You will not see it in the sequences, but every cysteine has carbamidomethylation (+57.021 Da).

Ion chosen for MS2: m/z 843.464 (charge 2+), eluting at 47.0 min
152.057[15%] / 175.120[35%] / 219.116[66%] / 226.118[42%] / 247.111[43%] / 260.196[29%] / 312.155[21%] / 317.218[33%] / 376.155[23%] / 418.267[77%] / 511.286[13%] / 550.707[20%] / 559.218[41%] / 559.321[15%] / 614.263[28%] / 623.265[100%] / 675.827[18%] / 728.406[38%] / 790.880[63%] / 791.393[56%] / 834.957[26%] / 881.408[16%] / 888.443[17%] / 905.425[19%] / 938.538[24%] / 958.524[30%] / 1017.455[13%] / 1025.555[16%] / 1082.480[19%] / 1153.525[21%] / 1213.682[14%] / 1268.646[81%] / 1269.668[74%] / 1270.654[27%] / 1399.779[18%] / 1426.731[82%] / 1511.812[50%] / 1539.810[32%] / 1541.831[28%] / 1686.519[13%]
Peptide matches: {"GSVQTVRPLTNDTGIK": "fairly high, 90%"}
Modified residues: none; Formula: C71H124N22O25; Calculated mass: 1684.9108 Da; Matched intensity: 41%; Species: Cupriavidus metallidurans; Neutral mass: 1684.913 Da; Residues the ladder does not order: G1-T5, V6-R7, P8-L9, T10-D12
Peak assignments:
m/z 1426.73: b14
m/z 1268.65: b12
m/z 418.27: y4
m/z 1511.81: a15
m/z 226.12: b3-H2O
m/z 728.41: b7
m/z 317.22: y3
m/z 1539.81: b15
m/z 958.52: y9
m/z 260.20: y2
m/z 834.96: parent-NH3 2+
m/z 938.54: b9
m/z 1213.68: y11
m/z 511.29: b10-H2O 2+

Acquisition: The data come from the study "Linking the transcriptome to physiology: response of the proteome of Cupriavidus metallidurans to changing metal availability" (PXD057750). Material from Cupriavidus metallidurans CH34 was analysed. The sample: medium: Tris-buffered mineral salt medium with sodium gluconate. The proteins underwent trypsin digestion. For these measurements the instrument was Orbitrap Exploris 480 and fragmentation was done by HCD.